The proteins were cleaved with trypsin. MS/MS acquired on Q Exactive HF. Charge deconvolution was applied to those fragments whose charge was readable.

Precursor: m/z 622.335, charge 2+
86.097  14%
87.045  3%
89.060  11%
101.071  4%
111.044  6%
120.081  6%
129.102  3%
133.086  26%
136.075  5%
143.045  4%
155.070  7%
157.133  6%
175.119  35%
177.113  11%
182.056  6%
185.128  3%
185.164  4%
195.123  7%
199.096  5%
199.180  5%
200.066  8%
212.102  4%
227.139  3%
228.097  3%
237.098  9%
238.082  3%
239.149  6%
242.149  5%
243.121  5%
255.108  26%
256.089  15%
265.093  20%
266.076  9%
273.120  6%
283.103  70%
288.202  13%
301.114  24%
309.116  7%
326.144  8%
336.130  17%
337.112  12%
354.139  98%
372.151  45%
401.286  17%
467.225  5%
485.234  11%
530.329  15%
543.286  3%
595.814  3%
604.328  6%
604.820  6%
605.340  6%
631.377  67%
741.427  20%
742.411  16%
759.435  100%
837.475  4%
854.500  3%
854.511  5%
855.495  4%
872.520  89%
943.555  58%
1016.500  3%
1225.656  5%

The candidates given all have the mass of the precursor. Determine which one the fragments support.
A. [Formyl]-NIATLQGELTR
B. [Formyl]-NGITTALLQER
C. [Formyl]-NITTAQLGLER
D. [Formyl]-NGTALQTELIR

Answer: D

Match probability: 90%
Fragment ions: {"y6": 759.435, "b4-H2O": 354.139, "y7": 872.520, "b3-H2O": 283.103, "y5": 631.377, "y8": 943.555, "b4": 372.151, "y1": 175.119, "b3": 301.114, "y6-H2O": 741.427, "y3": 401.286, "y6-NH3": 742.411, "y4": 530.329, "Imm-L/I": 86.097, "y2": 288.202, "b5": 485.234, "b2": 200.066, "b2-H2O": 182.056, "int(AL-CO)": 157.133, "a3": 273.120, "b5-H2O": 467.225, "int(LQ)": 242.149, "y7-H2O": 854.511, "b1": 143.045, "y7-NH3": 855.495, "Imm-Q": 101.071, "int(AL)": 185.128}